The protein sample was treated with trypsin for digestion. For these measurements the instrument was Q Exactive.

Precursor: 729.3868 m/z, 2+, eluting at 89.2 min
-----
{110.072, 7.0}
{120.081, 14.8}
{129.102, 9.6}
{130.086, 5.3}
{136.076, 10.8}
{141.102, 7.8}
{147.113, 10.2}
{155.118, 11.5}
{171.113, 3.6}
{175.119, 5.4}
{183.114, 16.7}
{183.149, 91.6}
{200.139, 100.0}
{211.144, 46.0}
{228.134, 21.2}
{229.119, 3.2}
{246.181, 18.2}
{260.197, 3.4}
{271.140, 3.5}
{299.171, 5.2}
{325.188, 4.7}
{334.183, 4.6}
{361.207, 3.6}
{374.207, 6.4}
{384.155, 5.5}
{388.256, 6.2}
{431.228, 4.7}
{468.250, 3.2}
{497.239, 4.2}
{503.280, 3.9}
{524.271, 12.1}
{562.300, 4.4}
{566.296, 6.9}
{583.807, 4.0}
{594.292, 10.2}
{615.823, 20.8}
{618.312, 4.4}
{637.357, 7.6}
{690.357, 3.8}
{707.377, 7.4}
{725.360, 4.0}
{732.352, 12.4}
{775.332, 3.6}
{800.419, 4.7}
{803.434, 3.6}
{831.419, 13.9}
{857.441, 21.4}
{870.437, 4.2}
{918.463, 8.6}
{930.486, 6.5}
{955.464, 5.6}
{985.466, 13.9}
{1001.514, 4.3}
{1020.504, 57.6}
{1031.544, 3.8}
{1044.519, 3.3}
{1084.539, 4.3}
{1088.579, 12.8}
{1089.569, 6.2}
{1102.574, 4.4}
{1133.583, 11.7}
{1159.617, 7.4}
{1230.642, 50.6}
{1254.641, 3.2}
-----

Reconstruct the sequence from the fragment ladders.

The precursor at m/z 729.3868, charge 2+, has a neutral mass of 1456.759 Da.

Reading from the C-terminal end, the y series starts at water plus a proton (19.018):
y1 147.113: +128.095 = K
y2 246.181: +99.068 = V
y3 361.207: +115.026 = D
y4 524.271: +163.064 = Y
y5 637.357: +113.086 = L/I
y6 800.419: +163.062 = Y
y7 857.441: +57.022 = G
y8 1020.504: +163.063 = Y
y9 1133.583: +113.079 = L/I
y10 1230.642: +97.059 = P
Difference between MH+ and the last y ion: 227.12 = a gap that could be A + R, or L/I + N, or Q + V

From a start of one proton (1.007), the b ions read from the N-terminal end:
b2 228.134: +227.127 = a gap that could be A + R, or L/I + N, or Q + V
b3 325.188: +97.054 = P

Putting the steps together: <gap 227.127>PLYGYLYDVK. This is not a full sequence. L = Leu or Ile.

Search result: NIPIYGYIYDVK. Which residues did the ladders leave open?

The gap of 227.127 is NI, calculated 227.127.
The peptide's calculated mass is 1456.760 Da.

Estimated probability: 99%
Peak assignments:
200.14 a2
183.15 int. IP-CO
1020.50 y8
1230.64 y10
211.14 int. IP
857.44 y7
228.13 b2
615.82 y10++
246.18 y2
524.27 y4
1133.58 y9
136.08 imm(Y)
147.11 y1
594.29 int. PIYGY
129.10 y1-H2O
637.36 y5
707.38 int. PIYGYI
374.21 int. PIY
384.16 int. YGY
130.09 y1-NH3
431.23 int. PIYG
325.19 b3
800.42 y6
497.24 int. IYGY
361.21 y3